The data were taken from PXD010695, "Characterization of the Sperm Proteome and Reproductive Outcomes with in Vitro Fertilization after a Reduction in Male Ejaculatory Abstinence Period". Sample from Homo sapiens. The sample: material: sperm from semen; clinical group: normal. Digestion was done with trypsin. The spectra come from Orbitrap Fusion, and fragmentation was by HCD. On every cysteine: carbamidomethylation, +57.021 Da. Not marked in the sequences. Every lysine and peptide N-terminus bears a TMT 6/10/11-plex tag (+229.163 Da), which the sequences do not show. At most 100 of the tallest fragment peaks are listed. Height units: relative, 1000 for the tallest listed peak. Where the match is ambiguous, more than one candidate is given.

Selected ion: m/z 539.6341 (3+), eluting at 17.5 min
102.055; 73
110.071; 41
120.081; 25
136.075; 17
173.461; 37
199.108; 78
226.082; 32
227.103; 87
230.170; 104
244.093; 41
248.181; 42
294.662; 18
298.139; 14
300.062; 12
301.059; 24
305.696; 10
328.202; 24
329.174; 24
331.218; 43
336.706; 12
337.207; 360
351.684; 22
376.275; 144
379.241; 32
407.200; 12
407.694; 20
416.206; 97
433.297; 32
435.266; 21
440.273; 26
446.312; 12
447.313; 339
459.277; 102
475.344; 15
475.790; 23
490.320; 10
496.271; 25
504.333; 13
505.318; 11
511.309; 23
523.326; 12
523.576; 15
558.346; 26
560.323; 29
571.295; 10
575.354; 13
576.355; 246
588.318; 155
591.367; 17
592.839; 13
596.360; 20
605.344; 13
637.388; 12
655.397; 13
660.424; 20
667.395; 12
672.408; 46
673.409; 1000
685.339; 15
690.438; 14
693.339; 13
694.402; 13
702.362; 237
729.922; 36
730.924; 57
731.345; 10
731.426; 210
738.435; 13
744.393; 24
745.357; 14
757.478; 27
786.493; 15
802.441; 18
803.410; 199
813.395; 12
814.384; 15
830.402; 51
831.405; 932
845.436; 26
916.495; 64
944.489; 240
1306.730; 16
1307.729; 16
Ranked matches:
  TQENELPEAK [secure, 99%]
PTMs: only the fixed ones; Calculated monoisotopic mass: 1615.8823 Da; Error: -1.1 ppm; Share of listed intensity explained: 77%; Backbone bonds with an ion: 9 of 9; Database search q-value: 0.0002; Source protein: Fibronectin type III domain-containing protein 8 (FNDC8, Q8TC99); Protein positions: 220-229; Order not fixed by the main ion series: none
Interpreted peaks: 102.06 imm. E, 199.11 PE-CO internal, 226.08 EN-H2O internal, 227.10 PE internal, 230.17 intact tag, 244.09 EN internal, 298.14 PEA internal, 328.20 y4-H2O++, 331.22 b1, 337.21 y4++, 376.28 y1, 447.31 y2, 459.28 b2, 558.35 y3-H2O, 560.32 a3, 571.30 b3-NH3, 576.36 y3, 588.32 b3, 655.40 y4-H2O, 673.41 y4, 685.34 b4-NH3, 702.36 b4, 786.49 y5, 803.41 a5, 813.40 b5-H2O, 814.38 b5-NH3, 831.41 b5, 916.50 a6, 944.49 b6